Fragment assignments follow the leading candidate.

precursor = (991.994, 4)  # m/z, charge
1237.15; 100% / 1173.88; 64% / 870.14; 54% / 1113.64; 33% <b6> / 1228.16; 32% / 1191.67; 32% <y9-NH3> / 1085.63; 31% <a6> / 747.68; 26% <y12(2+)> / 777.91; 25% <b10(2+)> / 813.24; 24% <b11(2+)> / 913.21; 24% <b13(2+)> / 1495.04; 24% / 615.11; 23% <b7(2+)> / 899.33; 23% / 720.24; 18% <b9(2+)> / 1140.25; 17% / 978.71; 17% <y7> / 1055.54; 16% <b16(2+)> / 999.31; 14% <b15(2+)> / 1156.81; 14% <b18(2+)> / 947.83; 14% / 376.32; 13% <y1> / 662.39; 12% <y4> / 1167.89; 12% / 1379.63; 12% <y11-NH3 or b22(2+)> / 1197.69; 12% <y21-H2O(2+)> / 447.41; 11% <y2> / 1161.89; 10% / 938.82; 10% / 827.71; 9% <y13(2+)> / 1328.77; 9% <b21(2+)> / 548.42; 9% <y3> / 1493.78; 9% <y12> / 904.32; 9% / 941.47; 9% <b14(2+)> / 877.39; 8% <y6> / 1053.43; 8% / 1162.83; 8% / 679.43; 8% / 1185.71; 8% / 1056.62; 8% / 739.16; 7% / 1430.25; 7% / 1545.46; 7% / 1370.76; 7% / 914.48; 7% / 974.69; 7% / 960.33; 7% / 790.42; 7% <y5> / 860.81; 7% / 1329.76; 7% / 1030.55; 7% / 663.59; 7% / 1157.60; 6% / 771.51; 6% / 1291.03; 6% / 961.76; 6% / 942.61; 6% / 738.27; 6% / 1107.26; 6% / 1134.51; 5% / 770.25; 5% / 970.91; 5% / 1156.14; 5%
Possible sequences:
- (tmt)-K(tmt)PADDQDPIDALSGDLDSC(cam)PSTTETSQNTAK(tmt): almost certain
Modified residues: a TMT 6/10/11-plex tag on the N-terminus, a TMT 6/10/11-plex tag on K1, carbamidomethylation on C19 and a TMT 6/10/11-plex tag on K31
Formula: C156[13C]12H273N40[15N]3O64S
Monoisotopic mass: 3963.9464 Da
Explained intensity: 43%
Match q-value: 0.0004
Protein match: Calpastatin (CAST, P20810)
Location: 643-673
Taxon: Homo sapiens
Observed mass: 3963.947 Da

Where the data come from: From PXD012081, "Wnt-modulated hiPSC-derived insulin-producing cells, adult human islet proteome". Material from Homo sapiens was analysed. Experimental condition: run type: fraction series; material: hiPSC-derived pancreatic endocrine cells and adult pancreatic islets (mixed in TMT pool); extract: basic pH reversed-phase peptide fraction. Cleavage enzyme: trypsin. Run on Orbitrap Fusion, fragmented with CID. MS2 resolution: low (0.5 m/z tolerance).